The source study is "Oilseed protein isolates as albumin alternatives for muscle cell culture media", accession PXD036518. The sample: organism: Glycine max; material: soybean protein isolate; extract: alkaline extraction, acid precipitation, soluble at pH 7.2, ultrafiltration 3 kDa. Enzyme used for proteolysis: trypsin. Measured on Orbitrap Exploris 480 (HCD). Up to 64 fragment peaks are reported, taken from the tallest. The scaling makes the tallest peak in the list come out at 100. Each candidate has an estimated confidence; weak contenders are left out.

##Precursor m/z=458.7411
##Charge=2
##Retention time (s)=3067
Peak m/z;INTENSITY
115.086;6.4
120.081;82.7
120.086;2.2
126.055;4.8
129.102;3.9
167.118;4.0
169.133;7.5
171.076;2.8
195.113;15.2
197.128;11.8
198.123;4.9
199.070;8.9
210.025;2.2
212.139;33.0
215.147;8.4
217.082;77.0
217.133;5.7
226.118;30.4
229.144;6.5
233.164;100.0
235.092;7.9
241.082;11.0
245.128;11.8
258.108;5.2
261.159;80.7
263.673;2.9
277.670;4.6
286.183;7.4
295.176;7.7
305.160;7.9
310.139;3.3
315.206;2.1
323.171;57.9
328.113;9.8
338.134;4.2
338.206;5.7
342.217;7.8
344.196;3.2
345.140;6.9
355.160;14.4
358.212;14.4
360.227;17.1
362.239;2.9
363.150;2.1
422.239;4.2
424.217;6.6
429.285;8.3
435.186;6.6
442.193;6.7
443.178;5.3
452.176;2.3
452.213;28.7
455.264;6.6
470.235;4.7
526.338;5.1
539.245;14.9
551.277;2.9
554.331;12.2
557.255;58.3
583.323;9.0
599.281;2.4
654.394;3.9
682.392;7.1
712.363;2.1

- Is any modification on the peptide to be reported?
  No, none.

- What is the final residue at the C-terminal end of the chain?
  S (serine).

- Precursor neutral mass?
  915.468 Da, calculated as (m/z − 1.00728) × 2.

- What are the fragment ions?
  y2 = 235.092; y3 = 363.150; y5 = 557.255; b2 = 261.159; b3 = 360.227; b5 = 554.331; b6 = 682.392; y2-18 = 217.082; y3-18 = 345.140; y4-18 = 442.193; y4-17 = 443.178; y5-18 = 539.245; b3-18 = 342.217; a2 = 233.164; a5 = 526.338; a6 = 654.394; internal-PP-28 = 167.118; internal-VP-28 = 169.133; internal-PP = 195.113; internal-VP = 197.128; internal-PQ-28 = 198.123; internal-PQ = 226.118; internal-QE = 258.108; internal-PPQ = 323.171; internal-PQE = 355.160; internal-VPPQ = 422.239; internal-PPQE = 452.213; immonium F = 120.081

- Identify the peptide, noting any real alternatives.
  - FLVPPQES 0.90